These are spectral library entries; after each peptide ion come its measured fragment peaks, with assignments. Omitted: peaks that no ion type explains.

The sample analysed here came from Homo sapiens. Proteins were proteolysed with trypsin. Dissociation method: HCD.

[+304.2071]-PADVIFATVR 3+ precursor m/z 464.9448
120.08 (32.6) <Imm-F>
158.09 (3.5) <y1-NH3>
173.13 (5.2) <int. TV-CO>
175.12 (16.0) <y1>
191.12 (4.7) <int. FA-CO>
201.12 (3.4) <int. TV>
219.11 (4.3) <int. FA>
233.17 (3.6) <int. IF-CO>
257.16 (5.7) <y2-NH3>
261.16 (1.8) <int. IF>
274.19 (2.8) <y2>
302.15 (3.1) <int. FAT-H2O>
305.22 (6.2) <whole tag>
320.16 (4.0) <int. FAT>
358.21 (3.1) <y3-NH3>
375.24 (9.5) <y3>
428.26 (2.7) <y4-H2O>
429.24 (1.8) <y4-NH3>
445.31 (1.6) <a2>
446.27 (25.9) <y4>
473.31 (9.3) <b2>
575.33 (2.3) <y5-H2O>
576.31 (2.6) <y5-NH3>
588.33 (100.0) <b3>
593.34 (58.9) <y5>
659.41 (6.0) <a4>
687.40 (38.7) <b4>
706.42 (15.0) <y6>
800.48 (6.0) <b5>
Certainty: very high, 99%

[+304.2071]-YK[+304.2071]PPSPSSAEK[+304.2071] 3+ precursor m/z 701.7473
305.22 (42.5) <whole tag>
440.28 (17.2) <a1>
450.79 (49.2) <b2++>
451.33 (37.0) <y1>
468.28 (43.8) <b1>
580.36 (19.4) <y2>
591.36 (31.7) <b5++>
602.33 (26.2) <y9++>
651.40 (16.8) <y3>
738.43 (22.0) <y4>
818.48 (13.8) <y10++>
825.47 (14.7) <y5>
900.58 (42.4) <b2>
922.52 (72.3) <y6>
1009.55 (22.6) <y7>
1106.60 (25.9) <y8>
1203.65 (100.0) <y9>
Certainty: very high, 99%

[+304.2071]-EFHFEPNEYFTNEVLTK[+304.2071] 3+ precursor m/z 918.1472
110.07 (39.7) <Imm-H>
120.08 (25.0) <Imm-F>
212.10 (26.8) <int. PN>
216.10 (9.3) <int. TN>
244.09 (16.7) <int. NE>
305.22 (15.1) <whole tag>
341.15 (44.5) <int. EPN>
359.70 (29.5) <b3++>
433.23 (12.9) <b4++>
434.26 (25.3) <b1>
451.32 (64.7) <y1>
497.75 (43.4) <b5++>
504.21 (18.1) <int. PNEY>
552.37 (83.6) <y2>
581.33 (39.2) <b2>
603.30 (18.7) <b7++>
665.45 (80.6) <y3>
667.82 (54.4) <b8++>
668.32 (61.3) <b8++ isotope>
690.39 (18.2) <a3>
718.39 (64.6) <b3>
749.35 (19.7) <b9++>
749.85 (31.8) <b9++ isotope>
764.52 (32.9) <y4>
822.89 (8.8) <b10++>
823.39 (12.8) <b10++ isotope>
837.46 (15.0) <a4>
864.91 (12.0) <b11-NH3++>
865.46 (34.7) <b4>
893.56 (11.4) <y5>
966.50 (15.6) <a5>
994.50 (100.0) <b5>
1007.61 (13.3) <y6>
1108.65 (12.3) <y7>
Certainty: very high, 99%